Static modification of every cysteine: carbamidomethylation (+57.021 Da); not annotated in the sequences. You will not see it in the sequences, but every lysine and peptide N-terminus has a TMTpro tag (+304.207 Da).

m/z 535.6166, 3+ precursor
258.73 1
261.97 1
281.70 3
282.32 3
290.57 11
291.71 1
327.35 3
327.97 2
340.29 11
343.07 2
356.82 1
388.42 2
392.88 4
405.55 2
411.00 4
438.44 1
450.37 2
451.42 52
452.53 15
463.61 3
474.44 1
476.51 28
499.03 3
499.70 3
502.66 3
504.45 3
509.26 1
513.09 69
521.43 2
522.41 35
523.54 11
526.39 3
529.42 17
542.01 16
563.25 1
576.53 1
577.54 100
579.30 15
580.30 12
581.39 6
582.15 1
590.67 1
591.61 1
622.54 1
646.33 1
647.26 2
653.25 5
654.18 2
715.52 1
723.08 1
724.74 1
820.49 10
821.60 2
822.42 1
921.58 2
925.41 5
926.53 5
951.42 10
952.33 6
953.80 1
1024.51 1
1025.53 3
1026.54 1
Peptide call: M(ox)EVDTEEK 0.70; alternatively QEEEMMAK at M+1 0.15
More than one sequence is compatible with the scan.
Annotated peaks (first sequence): y7++ = 577.54 | y6++ = 513.09 | y1 = 451.42 | y1 13C = 452.53 | y5 = 925.41 | b6 = 1025.53 | y5++ = 463.61 | b6 13C = 1026.54

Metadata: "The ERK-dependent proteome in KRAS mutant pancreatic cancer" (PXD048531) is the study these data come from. Sampled organism(s): Homo sapiens. Urea lysis, reduction/alkylation, LysC/trypsin digestion, TMTpro 16-plex labelling, high-pH RP fractionation (24 proteome fractions; Fe-NTA then TiO2 phosphoenrichment), nanoLC C18 120 min on Orbitrap Fusion Lumos, SPS-MS3 for proteome, HCD MS2 for phosphoproteome. Conditions of this sample: material: cultured cells; health: pancreatic ductal adenocarcinoma (KRAS mutant); extract: total peptides (global proteome); multiplexed conditions: SCH772984 1 uM vs vehicle (DMSO), 1 h and 24 h; fraction: 8. Proteins were subjected to digestion with trypsin. Acquired on Orbitrap Fusion Lumos with CID. Fragments were measured at unit resolution, so match them within 0.5 m/z.